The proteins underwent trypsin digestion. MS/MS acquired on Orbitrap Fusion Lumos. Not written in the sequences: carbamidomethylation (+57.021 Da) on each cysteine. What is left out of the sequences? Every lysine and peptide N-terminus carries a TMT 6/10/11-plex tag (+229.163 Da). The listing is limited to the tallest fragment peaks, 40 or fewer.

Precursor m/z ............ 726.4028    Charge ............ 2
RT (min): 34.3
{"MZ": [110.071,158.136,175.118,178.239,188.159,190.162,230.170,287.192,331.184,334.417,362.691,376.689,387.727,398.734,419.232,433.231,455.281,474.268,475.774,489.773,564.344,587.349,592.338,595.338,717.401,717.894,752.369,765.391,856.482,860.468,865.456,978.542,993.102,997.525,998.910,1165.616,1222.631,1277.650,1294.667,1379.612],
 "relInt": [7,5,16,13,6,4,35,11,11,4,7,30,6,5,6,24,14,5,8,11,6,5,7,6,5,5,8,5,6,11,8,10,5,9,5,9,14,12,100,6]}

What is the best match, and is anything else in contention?
GPAHCLLLGER
Match confidence: 99%

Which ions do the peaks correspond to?
230.170 cleaved tag
376.689 b5(2+)
433.231 b6(2+)
175.118 y1
455.281 b3
489.773 b7(2+)
287.192 b1
860.468 y7
978.542 b7
997.525 y8
1165.616 y10
865.456 b6
752.369 b5
592.338 b4
110.071 imm(H)
564.344 a4
474.268 y4
717.401 parent-18(2+)
587.349 y5
717.894 parent-17(2+)